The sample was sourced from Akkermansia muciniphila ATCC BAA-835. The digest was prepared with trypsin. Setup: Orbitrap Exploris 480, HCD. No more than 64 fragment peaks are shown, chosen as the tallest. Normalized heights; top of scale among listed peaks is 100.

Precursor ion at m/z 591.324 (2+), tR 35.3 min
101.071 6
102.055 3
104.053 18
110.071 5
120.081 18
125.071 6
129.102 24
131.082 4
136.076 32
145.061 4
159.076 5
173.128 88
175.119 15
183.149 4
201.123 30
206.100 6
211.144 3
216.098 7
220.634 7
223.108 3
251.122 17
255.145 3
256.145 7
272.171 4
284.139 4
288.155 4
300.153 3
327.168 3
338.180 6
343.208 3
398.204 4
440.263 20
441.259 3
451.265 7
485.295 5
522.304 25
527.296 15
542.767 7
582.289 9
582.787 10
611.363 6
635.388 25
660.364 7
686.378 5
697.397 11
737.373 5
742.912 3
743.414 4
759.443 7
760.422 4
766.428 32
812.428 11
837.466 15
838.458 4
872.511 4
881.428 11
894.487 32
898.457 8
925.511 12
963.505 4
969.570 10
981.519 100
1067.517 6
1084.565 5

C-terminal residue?
Residue: arginine (R).

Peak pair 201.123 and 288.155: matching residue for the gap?
The residue mass of serine (S) is 87.032, which matches the gap of 87.032.

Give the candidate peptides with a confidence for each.
SLSGAMLALYR (99%)

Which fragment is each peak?
* 981.519 = y_9
* 173.128 = a_2
* 766.428 = y_6
* 136.076 = Imm-Y
* 894.487 = y_8
* 201.123 = b_2
* 635.388 = y_5
* 522.304 = y_4
* 104.053 = Imm-M
* 175.119 = y_1
* 837.466 = y_7
* 216.098 = internal-SGA
* 451.265 = y_3
* 338.180 = y_2
* 398.204 = b_5-H2O
* 963.505 = y_9-H2O
* 288.155 = b_3
* 145.061 = internal-SG
* 327.168 = b_4-H2O
Looks chimeric with: MFEDNKLLGNFKLDGISPAPR/4 at m/z 591.31, with y_2 272.171, y_3 343.208, y_4 440.263, y_5 527.296, y_7 697.397, y_8 812.428, y_9 925.511